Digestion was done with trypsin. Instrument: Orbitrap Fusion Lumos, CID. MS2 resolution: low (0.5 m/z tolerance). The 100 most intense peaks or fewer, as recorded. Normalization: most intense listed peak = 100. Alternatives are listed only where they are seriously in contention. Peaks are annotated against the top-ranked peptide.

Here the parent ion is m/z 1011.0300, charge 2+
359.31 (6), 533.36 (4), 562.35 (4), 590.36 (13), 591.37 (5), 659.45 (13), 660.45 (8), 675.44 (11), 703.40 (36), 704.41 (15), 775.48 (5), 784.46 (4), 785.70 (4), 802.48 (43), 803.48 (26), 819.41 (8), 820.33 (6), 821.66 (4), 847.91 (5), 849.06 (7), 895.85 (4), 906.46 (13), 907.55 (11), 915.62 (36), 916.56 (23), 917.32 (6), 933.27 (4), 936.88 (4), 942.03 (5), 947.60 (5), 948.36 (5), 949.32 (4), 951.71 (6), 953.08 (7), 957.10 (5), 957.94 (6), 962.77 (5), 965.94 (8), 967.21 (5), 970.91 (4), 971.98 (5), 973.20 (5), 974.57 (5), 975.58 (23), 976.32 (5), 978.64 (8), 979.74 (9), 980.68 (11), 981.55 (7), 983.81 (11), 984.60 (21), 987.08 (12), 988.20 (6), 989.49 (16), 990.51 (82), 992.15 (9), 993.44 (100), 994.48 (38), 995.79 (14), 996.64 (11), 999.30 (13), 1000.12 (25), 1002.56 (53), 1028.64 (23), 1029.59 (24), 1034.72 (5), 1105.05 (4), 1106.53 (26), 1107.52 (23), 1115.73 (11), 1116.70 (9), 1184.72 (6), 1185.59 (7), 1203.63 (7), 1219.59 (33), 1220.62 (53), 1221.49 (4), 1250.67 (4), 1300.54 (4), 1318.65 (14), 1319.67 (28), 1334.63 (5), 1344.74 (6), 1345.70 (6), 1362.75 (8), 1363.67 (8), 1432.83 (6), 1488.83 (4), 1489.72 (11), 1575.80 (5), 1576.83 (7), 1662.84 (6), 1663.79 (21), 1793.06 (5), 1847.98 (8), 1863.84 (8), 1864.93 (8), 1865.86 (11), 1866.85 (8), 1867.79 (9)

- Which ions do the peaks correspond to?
  659.45 is y6; 819.41 is y7 +C(cam); 906.46 is y8 +S; 993.44 is y9 +S; 1106.53 is y10 +L; 1219.59 is y11 +L; 1318.65 is y12 +V; 1488.83 is y14 +GL; 1575.80 is y15 +S; 1662.84 is y16 +S; 359.31 is b1 +(tmt)-E; 533.36 is b3 +SS; 590.36 is b4 +G; 703.40 is b5 +L; 802.48 is b6 +V; 915.62 is b7 +L; 1028.64 is b8 +L; 1115.73 is b9 +S; 1362.75 is b11 +SC(cam); 784.46 is b6-H2O; 1184.72 is b10-H2O; 1344.74 is b11-H2O; 675.44 is a5; 591.37 is b4 M+1; 704.41 is b5 M+1; 803.48 is b6 M+1; 916.56 is b7 M+1; 994.48 is y9 M+1; 1107.52 is y10 M+1; 1116.70 is b9 M+1; 1345.70 is b11-H2O M+1; 1363.67 is b11 M+1

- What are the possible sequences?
  * (tmt)-ESSGLVLLSSC(cam)PQTASR: firm, 99%

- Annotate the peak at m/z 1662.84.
  Ion: y16. m/z: 1662.84. Corresponds to the last 16 residues (SSGLVLLSSCPQTASR), charge 1+.